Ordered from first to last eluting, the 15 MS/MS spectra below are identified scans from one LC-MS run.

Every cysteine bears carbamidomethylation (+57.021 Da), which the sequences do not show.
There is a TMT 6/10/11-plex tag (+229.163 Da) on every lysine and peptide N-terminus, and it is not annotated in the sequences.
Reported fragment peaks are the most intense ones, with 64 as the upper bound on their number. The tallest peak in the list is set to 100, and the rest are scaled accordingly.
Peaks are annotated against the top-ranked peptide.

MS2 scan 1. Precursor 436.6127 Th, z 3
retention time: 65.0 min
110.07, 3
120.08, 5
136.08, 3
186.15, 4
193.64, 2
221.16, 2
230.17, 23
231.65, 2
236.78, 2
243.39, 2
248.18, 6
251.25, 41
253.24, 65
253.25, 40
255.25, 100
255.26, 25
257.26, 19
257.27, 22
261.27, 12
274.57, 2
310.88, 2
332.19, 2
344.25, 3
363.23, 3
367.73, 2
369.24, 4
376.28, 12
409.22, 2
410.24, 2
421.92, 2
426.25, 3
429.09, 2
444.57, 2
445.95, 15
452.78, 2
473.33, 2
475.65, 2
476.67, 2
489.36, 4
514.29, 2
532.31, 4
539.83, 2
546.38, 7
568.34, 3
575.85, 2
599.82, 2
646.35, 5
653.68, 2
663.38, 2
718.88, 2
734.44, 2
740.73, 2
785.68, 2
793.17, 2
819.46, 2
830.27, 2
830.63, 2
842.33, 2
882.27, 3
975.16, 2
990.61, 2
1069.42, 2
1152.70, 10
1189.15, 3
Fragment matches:
230.17 cleaved tag
376.28 y(1)
546.38 y(3)
646.35 b(3)-NH3
532.31 b(2)-NH3
489.36 y(2)
136.08 Imm-Y
332.19 b(3)++
193.64 b(1)++
819.46 b(5)
663.38 b(3)
410.24 b(5)++
Putative peptide: RYNVGIK 90%
Intensity explained: 13%
Species: Cyprinodon variegatus

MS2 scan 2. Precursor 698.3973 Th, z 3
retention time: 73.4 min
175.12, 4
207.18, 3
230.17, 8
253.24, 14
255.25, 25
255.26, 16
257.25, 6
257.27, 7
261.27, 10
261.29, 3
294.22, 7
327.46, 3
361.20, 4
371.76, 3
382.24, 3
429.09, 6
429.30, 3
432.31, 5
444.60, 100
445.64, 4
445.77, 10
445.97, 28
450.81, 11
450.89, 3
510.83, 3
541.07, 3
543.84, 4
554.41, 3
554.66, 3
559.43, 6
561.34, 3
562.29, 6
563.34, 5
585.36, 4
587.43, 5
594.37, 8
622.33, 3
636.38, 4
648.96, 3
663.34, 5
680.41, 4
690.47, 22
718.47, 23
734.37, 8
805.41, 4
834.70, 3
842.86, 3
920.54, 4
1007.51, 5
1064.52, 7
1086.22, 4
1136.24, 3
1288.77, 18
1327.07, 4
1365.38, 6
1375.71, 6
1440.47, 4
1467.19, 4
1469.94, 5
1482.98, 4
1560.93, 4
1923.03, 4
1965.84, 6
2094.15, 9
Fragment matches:
718.47 b(2)
690.47 a(2)
1288.77 b(8)
230.17 cleaved tag
594.37 b(7)++
734.37 y(8)
294.22 b(1)++
1064.52 y(12)
1375.71 y(15)
562.29 y(6)
559.43 a(1)
587.43 b(1)
663.34 y(7)
1007.51 y(11)
805.41 y(9)
543.84 b(6)++
636.38 b(8)-NH3++
175.12 y(1)
680.41 b(9)++
585.36 b(7)-H2O++
Putative peptide: KMPITGTTAATGAATSR 99%
Intensity explained: 31%
Species: Cyprinodon variegatus

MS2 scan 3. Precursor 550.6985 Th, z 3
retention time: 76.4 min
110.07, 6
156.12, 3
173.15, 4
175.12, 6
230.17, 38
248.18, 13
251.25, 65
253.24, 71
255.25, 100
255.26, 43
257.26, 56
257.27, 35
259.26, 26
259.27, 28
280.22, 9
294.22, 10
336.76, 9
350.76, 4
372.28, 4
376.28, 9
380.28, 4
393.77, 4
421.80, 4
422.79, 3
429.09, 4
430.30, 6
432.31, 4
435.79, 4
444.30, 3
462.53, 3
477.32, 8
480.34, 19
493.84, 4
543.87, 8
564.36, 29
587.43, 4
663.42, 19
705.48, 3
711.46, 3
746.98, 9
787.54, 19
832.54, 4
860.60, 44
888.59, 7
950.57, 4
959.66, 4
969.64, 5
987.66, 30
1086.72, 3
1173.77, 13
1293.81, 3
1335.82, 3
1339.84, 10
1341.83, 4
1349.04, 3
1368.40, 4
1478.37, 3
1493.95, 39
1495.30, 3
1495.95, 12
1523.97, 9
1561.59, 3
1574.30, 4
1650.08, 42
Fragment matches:
860.60 a(4)
1650.08 precursor
230.17 cleaved tag
987.66 b(5)
564.36 y(3)
663.42 y(4)
787.54 b(3)
1173.77 b(7)
294.22 b(1)++
376.28 y(1)
543.87 b(6)++
477.32 y(2)
888.59 b(4)
969.64 b(5)-H2O
959.66 a(5)
950.57 y(7)
587.43 b(1)
350.76 b(2)++
435.79 b(4)-H2O++
Putative peptide: KISTVVSTK 99%
Intensity explained: 31%
Species: Cyprinodon variegatus

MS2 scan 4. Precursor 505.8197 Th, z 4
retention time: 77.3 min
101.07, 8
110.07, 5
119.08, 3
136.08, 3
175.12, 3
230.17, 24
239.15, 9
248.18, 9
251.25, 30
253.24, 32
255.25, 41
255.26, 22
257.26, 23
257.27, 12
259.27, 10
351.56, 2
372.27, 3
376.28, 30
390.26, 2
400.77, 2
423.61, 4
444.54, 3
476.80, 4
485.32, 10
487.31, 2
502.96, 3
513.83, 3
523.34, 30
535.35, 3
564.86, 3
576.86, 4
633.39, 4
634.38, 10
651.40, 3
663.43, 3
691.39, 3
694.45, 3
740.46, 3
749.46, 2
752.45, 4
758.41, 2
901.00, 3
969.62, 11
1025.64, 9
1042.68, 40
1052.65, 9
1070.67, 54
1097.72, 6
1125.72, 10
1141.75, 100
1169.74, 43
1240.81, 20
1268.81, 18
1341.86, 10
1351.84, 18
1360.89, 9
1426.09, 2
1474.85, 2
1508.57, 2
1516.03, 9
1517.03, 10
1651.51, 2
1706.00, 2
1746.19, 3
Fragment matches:
1141.75 a(6)
1070.67 b(5)
1169.74 b(6)
1042.68 a(5)
376.28 y(1)
523.34 y(2)
230.17 cleaved tag
1240.81 a(7)
1268.81 b(7)
1351.84 b(8)-H2O
969.62 b(4)
634.38 y(3)-NH3
485.32 b(4)++
101.07 Imm-Q
752.45 y(4)
633.39 y(3)-H2O
476.80 b(4)-NH3++
423.61 b(7)+++
576.86 b(6)-NH3++
651.40 y(3)
372.27 b(2)++
740.46 b(9)-H2O++
749.46 b(9)++
Putative peptide: KRPETVVTQFK 99%
Intensity explained: 58%
Species: Cyprinodon variegatus

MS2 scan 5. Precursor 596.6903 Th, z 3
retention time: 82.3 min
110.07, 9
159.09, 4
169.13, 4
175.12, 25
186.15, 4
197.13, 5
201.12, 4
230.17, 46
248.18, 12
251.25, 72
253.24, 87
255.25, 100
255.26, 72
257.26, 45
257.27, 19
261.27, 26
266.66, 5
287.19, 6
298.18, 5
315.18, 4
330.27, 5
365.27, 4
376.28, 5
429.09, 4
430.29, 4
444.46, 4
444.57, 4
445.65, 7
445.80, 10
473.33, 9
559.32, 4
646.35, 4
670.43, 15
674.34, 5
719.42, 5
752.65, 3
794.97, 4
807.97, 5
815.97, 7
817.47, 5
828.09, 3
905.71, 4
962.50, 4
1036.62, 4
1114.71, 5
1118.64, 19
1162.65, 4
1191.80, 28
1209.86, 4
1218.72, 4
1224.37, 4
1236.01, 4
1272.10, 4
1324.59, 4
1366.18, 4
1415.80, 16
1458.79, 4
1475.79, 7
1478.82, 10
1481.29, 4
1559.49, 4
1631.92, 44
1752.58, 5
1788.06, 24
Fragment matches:
230.17 cleaved tag
175.12 y(1)
1788.06 precursor
1118.64 b(6)
1415.80 b(9)
670.43 y(6)
287.19 b(1)
1114.71 y(8)
674.34 b(4)
646.35 a(4)
159.09 Imm-W
Putative peptide: GSWNSKPVTVVR 90%
Intensity explained: 19%
Species: Cyprinodon variegatus

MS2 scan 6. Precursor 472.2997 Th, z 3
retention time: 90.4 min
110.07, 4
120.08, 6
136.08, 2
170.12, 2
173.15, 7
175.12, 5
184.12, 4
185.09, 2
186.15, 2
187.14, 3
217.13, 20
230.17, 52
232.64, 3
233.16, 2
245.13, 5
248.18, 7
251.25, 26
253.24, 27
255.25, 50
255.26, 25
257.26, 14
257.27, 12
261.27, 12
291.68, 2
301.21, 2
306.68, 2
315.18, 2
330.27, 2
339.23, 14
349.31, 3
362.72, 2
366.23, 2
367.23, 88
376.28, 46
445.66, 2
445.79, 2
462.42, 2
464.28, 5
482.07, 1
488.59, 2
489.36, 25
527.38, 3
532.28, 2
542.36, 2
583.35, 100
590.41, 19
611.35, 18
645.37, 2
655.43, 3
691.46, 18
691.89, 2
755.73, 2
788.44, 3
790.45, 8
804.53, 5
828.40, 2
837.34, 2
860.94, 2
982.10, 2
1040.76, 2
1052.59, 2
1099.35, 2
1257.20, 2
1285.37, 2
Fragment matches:
583.35 a(3)
367.23 b(1)
230.17 cleaved tag
376.28 y(1)
489.36 y(2)
217.13 int(PF-CO)
590.41 y(3)
611.35 b(3)
691.46 y(4)
339.23 a(1)
120.08 Imm-F
464.28 b(2)
804.53 y(5)
245.13 int(PF)
110.07 Imm-H
184.12 b(1)++
232.64 b(2)++
362.72 b(4)++
Putative peptide: HPFLTTLK 99%
Intensity explained: 62%
Species: Cyprinodon variegatus

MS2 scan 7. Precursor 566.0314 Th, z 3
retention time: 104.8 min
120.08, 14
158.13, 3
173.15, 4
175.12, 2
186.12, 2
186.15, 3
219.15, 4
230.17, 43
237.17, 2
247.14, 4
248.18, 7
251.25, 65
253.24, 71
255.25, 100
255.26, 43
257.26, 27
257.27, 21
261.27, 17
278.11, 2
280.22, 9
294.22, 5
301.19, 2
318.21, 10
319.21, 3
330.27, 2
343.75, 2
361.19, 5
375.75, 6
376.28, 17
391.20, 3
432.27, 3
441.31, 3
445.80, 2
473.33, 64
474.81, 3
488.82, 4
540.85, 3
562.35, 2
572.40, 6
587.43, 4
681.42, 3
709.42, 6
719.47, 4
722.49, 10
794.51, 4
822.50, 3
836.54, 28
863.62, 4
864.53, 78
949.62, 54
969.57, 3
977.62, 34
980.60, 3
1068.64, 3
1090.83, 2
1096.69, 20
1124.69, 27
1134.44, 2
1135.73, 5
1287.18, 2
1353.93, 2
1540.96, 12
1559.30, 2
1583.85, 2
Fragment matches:
864.53 b(3)
473.33 y(2)
949.62 a(4)
230.17 cleaved tag
977.62 b(4)
836.54 a(3)
1124.69 b(5)
1096.69 a(5)
376.28 y(1)
120.08 Imm-F
722.49 a(2)
572.40 y(3)
375.75 b(2)++
294.22 b(1)++
587.43 b(1)
719.47 y(4)
391.20 int(YNI)
237.17 y(2)++
Putative peptide: KYNIFVPK 99%
Intensity explained: 46%

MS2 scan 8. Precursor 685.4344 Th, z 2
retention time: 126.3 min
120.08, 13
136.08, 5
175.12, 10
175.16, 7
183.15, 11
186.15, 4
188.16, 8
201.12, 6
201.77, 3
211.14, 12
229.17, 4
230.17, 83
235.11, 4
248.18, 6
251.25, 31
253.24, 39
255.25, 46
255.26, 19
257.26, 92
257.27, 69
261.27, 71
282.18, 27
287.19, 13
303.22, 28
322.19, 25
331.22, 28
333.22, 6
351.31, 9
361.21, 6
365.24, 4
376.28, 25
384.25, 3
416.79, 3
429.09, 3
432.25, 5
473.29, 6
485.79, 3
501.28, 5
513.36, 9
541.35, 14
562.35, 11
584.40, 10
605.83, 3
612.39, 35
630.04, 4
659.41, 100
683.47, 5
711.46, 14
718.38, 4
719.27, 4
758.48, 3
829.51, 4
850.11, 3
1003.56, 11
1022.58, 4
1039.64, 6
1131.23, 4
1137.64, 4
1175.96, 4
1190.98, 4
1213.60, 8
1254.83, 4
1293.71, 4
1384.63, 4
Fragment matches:
659.41 y(3)
230.17 cleaved tag
612.39 b(4)
331.22 b(1)
303.22 a(1)
282.18 int(PIA)
376.28 y(1)
541.35 b(3)
711.46 b(5)
562.35 y(2)
584.40 a(4)
513.36 a(3)
1039.64 y(7)
683.47 a(5)
829.51 y(5)
758.48 y(4)
Putative peptide: TPIAVPWK 99%
Intensity explained: 40%

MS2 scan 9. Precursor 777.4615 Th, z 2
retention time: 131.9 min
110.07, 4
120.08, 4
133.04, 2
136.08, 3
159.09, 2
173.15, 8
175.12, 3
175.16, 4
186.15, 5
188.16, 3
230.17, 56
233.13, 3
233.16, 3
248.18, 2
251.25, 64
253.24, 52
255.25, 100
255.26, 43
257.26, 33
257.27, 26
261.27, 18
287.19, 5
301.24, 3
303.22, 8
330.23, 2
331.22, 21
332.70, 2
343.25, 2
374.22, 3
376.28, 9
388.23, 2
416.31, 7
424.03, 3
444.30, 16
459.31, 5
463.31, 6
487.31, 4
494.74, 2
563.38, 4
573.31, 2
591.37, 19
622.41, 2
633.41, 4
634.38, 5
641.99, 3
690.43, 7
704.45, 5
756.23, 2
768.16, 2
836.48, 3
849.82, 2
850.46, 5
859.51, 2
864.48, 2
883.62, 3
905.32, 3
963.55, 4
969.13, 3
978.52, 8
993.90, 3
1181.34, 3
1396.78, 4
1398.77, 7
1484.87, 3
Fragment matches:
230.17 cleaved tag
331.22 b(1)
591.37 b(3)
444.30 b(2)
376.28 y(1)
303.22 a(1)
978.52 b(7)
690.43 y(5)
416.31 a(2)
463.31 y(2)
850.46 y(6)
704.45 b(4)
563.38 a(3)
633.41 y(4)
120.08 Imm-F
963.55 y(7)
836.48 a(5)
133.04 Imm-C(cam)
864.48 b(5)
Putative peptide: TLFLCGGLSK 99%
Intensity explained: 29%
Species: Cyprinodon variegatus

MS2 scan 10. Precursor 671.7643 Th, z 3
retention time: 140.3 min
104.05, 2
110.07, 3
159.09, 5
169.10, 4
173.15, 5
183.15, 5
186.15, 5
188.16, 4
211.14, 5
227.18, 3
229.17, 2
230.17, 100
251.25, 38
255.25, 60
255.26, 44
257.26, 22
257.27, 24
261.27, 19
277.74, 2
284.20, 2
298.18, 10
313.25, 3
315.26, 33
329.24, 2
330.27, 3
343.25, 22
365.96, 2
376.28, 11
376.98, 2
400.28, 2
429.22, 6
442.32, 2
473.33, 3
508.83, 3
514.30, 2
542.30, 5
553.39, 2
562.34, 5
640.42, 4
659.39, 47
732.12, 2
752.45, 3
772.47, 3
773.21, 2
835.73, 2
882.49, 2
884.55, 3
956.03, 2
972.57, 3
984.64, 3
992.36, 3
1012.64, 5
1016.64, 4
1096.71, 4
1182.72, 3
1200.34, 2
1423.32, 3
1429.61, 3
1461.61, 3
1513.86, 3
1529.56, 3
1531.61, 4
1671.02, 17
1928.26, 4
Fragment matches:
230.17 cleaved tag
659.39 y(4)
315.26 a(1)
343.25 b(1)
1671.02 y(11)
376.28 y(1)
298.18 int(PLS)
429.22 int(PLSM)
562.34 y(3)
542.30 int(PLSML)
640.42 b(4)
1016.64 y(5)
508.83 y(5)++
884.55 b(6)
104.05 Imm-M
553.39 b(3)
Putative peptide: IPLSMLLKPGEK 99%
Intensity explained: 45%

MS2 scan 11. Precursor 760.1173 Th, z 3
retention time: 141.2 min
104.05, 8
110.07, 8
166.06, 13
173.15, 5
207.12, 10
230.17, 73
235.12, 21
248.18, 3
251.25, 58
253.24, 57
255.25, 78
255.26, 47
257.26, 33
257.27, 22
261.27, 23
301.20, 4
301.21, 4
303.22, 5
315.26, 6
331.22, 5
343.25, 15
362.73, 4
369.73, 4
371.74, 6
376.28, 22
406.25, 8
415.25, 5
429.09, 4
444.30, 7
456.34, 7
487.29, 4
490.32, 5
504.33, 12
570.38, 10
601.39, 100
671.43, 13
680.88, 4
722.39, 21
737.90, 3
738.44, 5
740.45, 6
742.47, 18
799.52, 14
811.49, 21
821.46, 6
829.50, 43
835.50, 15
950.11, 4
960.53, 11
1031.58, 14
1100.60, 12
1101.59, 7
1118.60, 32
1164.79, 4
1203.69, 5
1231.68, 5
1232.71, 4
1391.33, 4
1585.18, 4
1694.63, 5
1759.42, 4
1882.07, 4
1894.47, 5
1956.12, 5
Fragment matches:
601.39 y(3)
230.17 cleaved tag
829.50 b(6)
1118.60 b(9)
376.28 y(1)
811.49 b(6)-H2O
742.47 b(5)
343.25 b(1)
835.50 y(5)
1031.58 b(8)
671.43 b(4)
504.33 y(2)
1100.60 b(9)-H2O
960.53 b(7)
570.38 b(3)
104.05 Imm-M
110.07 Imm-H
456.34 b(2)
315.26 a(1)
738.44 y(4)
1231.68 b(10)
1203.69 a(10)
369.73 y(4)++
301.20 y(3)++
Putative peptide: IINTASMASLIVPHPQK 99%
Intensity explained: 47%

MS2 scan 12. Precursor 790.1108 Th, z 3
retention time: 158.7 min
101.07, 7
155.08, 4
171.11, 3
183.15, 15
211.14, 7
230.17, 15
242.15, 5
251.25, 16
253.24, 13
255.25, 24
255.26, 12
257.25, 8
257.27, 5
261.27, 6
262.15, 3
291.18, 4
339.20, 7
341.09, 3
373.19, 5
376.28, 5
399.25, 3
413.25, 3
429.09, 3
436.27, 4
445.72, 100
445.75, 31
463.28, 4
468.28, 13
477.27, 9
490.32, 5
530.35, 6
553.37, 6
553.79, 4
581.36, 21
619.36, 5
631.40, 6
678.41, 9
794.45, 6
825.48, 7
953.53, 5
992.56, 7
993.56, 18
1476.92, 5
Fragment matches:
581.36 b(3)
230.17 cleaved tag
468.28 b(2)
477.27 b(6)++
678.41 b(4)
101.07 Imm-Q
825.48 b(5)
553.37 a(3)
490.32 y(2)
953.53 b(6)
619.36 y(3)
373.19 int(PFQ)
376.28 y(1)
291.18 b(3)++
553.79 y(7)++
413.25 b(5)++
Putative peptide: THLPFQLVPPGFWENK 99%
Intensity explained: 27%
Species: Cyprinodon variegatus

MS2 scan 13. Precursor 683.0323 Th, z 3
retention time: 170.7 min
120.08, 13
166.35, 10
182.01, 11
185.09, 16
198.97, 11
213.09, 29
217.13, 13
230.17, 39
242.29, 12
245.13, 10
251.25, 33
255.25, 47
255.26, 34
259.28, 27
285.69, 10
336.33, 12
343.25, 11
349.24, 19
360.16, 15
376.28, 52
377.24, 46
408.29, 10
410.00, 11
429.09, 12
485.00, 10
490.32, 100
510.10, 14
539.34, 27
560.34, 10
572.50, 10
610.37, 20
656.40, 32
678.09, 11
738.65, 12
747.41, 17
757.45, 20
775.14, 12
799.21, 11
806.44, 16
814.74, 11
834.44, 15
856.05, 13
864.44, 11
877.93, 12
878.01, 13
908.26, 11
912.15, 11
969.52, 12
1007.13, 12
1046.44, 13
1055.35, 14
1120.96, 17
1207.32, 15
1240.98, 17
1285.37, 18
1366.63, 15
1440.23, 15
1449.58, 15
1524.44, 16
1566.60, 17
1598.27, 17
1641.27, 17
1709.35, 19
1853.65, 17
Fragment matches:
490.32 b(2)
376.28 y(1)
377.24 b(1)
230.17 cleaved tag
539.34 y(2)
757.45 y(4)
610.37 y(3)
349.24 a(1)
747.41 b(4)
806.44 a(5)
360.16 int(FPD)
834.44 b(5)
120.08 Imm-F
969.52 y(6)
Putative peptide: FIPCSPFPDFAYK 99%
Intensity explained: 35%
Species: Cyprinodon variegatus

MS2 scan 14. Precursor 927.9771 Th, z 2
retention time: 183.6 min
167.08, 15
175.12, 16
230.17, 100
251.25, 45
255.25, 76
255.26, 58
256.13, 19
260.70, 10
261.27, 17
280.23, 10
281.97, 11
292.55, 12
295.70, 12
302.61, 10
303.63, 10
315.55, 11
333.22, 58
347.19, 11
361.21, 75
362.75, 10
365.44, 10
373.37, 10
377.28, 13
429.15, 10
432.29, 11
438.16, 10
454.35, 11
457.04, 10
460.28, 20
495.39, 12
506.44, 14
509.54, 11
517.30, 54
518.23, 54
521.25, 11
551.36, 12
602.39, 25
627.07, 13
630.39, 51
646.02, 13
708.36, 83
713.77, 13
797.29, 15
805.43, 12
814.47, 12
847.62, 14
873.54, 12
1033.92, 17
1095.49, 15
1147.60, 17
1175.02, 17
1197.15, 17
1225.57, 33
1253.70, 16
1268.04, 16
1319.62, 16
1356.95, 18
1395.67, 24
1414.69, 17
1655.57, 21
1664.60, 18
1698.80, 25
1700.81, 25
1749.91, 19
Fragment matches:
230.17 cleaved tag
708.36 y(6)
361.21 b(1)
333.22 a(1)
517.30 b(3)
518.23 int(PSAFD)
630.39 b(4)
1225.57 y(11)
602.39 a(4)
1395.67 y(13)
460.28 b(2)
256.13 int(PSA)
1147.60 b(9)
175.12 y(1)
814.47 b(6)
521.25 y(9)++
432.29 a(2)
Putative peptide: MVGLPSAFDMMLTGR 99%
Intensity explained: 46%
Species: Cyprinodon variegatus

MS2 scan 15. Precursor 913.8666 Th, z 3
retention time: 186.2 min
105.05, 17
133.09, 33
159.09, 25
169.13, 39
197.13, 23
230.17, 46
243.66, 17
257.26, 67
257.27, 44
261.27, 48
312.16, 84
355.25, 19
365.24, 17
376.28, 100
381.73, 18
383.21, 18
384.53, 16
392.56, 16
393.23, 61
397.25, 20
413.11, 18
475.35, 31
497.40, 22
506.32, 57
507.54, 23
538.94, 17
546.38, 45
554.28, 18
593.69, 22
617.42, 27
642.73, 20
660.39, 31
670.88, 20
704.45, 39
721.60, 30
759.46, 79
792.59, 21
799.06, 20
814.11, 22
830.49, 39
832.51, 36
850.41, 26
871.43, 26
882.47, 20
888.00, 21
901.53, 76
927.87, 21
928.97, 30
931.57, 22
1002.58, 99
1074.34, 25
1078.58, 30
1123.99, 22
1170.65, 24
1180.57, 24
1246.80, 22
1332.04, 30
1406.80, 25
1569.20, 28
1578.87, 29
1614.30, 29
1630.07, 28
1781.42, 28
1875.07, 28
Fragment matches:
376.28 y(1)
1002.58 b(8)
312.16 int(PVD)
759.46 b(5)
901.53 b(7)
393.23 b(1)
506.32 b(2)
230.17 cleaved tag
546.38 y(3)
830.49 b(6)
704.45 y(5)
832.51 y(6)
475.35 y(2)
660.39 b(4)
617.42 y(4)
159.09 Imm-W
931.57 y(7)
383.21 int(PVW)
365.24 a(1)
Putative peptide: YLPGVAATPVDLPVWVQSAAVK 99%
Intensity explained: 45%

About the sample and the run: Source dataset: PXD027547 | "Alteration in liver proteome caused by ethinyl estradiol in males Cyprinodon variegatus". The sample analysed here came from Cyprinodon variegatus. Recorded for this sample: run type: fraction series; material: liver; sex: male; TMT mix: 5 ethinyl estradiol 100 ng/L pools and 5 solvent control (DMSO) pools; time: 7 days exposure. The enzyme used for digestion was trypsin. The data come from LTQ Orbitrap Elite.